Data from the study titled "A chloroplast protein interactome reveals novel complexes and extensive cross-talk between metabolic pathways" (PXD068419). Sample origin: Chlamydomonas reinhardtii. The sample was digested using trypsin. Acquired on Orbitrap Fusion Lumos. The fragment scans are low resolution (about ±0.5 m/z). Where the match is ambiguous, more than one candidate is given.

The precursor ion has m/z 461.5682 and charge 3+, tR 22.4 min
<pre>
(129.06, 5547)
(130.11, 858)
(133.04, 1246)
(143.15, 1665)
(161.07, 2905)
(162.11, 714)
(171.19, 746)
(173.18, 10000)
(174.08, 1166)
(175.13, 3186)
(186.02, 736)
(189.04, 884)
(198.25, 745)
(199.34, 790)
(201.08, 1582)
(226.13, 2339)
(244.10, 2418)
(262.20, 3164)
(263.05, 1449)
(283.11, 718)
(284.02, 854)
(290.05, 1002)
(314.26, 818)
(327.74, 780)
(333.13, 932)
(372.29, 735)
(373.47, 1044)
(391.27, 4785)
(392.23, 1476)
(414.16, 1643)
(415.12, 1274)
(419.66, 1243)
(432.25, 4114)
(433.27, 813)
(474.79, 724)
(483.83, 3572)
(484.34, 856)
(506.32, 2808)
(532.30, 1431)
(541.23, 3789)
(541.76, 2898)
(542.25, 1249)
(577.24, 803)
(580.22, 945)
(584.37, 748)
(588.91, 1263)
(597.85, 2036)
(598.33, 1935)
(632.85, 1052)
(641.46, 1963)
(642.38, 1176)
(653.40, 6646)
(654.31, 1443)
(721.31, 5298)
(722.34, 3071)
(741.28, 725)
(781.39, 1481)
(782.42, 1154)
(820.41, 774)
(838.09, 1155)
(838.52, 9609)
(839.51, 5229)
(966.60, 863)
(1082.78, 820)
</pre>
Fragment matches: y1 (175.13), y2 (262.20), y3 (391.27), y4 (506.32), y5 (653.40), y6 (781.39), y7 (838.52), y7++ (419.66), y8 (966.60), y8++ (483.83), y9++ (541.23), y10++ (597.85), y11++ (641.46), b2 (189.04), y7-H2O (820.41), y8-H2O++ (474.79), y9-H2O++ (532.30), y10-H2O++ (588.91), b2-H2O (171.19), b6-H2O (584.37), a2 (161.07), y3 M+1 (392.23), y5 M+1 (654.31), y7 M+1 (839.51)
Possible sequences: {"TSLDKGKFDESR": "very strong"}
PTMs: none | Precursor mass error: -0.7 ppm | Share of listed intensity explained: 48% | Backbone bonds with an ion: 11 of 11 | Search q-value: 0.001 | Source protein: Uncharacterized protein (CHLRE_06g294950v5, A0A2K3DQI2) | Position in protein: 125-136 | Organism: Chlamydomonas reinhardtii | Measured neutral mass: 1381.683 Da | Residues the ladder does not order: none